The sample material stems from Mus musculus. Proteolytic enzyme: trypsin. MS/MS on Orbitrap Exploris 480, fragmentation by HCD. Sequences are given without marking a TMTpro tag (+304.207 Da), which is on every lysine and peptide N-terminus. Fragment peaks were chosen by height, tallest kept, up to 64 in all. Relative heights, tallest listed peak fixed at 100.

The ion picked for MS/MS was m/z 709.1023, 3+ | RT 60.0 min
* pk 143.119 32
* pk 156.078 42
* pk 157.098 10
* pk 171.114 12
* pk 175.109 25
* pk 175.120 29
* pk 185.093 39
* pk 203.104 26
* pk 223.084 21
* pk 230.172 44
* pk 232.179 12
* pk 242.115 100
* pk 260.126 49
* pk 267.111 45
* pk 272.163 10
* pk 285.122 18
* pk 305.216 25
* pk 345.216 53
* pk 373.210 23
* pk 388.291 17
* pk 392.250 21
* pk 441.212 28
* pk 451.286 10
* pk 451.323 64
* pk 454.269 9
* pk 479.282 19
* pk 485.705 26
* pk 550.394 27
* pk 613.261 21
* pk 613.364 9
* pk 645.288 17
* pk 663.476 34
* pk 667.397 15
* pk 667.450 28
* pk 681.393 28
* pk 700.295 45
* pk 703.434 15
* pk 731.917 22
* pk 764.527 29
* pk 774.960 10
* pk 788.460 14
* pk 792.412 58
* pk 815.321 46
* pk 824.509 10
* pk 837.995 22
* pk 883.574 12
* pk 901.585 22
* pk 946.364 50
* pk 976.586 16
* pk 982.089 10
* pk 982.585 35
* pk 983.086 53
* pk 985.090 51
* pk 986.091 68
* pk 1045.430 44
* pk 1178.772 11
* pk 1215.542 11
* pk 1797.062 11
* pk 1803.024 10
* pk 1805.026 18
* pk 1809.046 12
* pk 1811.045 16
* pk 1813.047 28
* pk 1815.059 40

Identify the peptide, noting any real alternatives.
SSPTDKHTLVK (0.99)

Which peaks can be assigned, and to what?
mz,ion
305.22,whole tag
392.25,b1
451.29,a2
451.32,y1
479.28,b2
550.39,y2
663.48,y3
667.45,y6++
681.39,b7++
703.43,p-NH3+++
731.92,b8++
764.53,y4
788.46,b9++
792.41,b5
838.00,b10++
883.57,y5-H2O
901.59,y5

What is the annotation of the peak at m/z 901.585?
The ion y5 accounts for m/z 901.585: the last 5 residues (HTLVK), charge 1+.